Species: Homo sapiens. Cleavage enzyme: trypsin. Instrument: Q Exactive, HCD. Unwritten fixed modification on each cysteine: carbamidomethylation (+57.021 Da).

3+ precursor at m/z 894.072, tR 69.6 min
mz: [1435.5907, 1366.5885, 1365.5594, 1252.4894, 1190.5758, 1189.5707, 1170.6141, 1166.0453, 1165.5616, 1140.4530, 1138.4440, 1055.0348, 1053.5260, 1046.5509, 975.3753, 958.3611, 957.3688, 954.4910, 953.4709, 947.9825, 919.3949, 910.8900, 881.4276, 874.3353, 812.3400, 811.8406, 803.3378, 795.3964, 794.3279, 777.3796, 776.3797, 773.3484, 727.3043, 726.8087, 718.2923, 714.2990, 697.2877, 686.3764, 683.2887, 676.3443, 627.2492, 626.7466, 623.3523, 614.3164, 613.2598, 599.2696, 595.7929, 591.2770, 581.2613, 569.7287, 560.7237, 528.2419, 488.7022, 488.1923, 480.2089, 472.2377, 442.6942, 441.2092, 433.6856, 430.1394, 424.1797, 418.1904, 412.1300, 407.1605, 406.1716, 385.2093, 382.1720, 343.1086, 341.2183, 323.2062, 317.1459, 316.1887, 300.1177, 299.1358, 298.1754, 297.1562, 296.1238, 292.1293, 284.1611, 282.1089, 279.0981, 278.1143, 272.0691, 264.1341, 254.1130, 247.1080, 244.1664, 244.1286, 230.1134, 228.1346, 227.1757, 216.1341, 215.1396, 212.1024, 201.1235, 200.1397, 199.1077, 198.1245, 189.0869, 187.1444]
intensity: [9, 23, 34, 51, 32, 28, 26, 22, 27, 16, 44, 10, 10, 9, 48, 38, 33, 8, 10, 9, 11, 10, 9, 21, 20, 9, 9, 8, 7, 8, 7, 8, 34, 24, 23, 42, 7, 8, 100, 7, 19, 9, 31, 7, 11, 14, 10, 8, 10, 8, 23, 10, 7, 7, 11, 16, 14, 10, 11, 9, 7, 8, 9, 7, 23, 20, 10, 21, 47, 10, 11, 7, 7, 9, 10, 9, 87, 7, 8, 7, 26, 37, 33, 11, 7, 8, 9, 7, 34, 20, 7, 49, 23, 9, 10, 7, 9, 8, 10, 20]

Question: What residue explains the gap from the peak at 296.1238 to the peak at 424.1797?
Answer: Here the gap is 128.0559, a match for glutamine (Q) with its residue mass of 128.0586.

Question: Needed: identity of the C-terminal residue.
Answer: Asparagine [N].

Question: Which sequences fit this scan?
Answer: TPQNSADCTYNLSSTLTLTSTQYN
Chance of being right: 95%

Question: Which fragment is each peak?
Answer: {"199.1077": "b2", "278.1143": "y2-18", "279.0981": "y2-17", "296.1238": "y2", "298.1754": "TLT-18 internal", "299.1358": "STQ-18 internal", "316.1887": "TLT internal", "317.1459": "STQ internal", "406.1716": "y3-18", "407.1605": "y3-17", "418.1904": "TSTQ internal", "424.1797": "y3", "441.2092": "b4", "480.2089": "STQY internal", "528.2419": "b5", "581.2613": "b6-18", "599.2696": "b6", "613.2598": "PQNSAD internal", "697.2877": "b7-17", "714.2990": "b7", "874.3353": "b8", "957.3688": "b9-18", "958.3611": "b9-17", "975.3753": "b9", "1138.4440": "b10", "1252.4894": "b11", "1365.5594": "b12", "1435.5907": "b13-17"}

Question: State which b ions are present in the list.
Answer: b2, b4, b5, b6, b7, b8, b9, b10, b11 and b12.

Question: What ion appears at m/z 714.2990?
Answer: The annotation at m/z 714.2990 is b7, which stands for the first 7 residues (TPQNSAD), charge 1+.

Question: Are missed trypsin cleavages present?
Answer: There are none.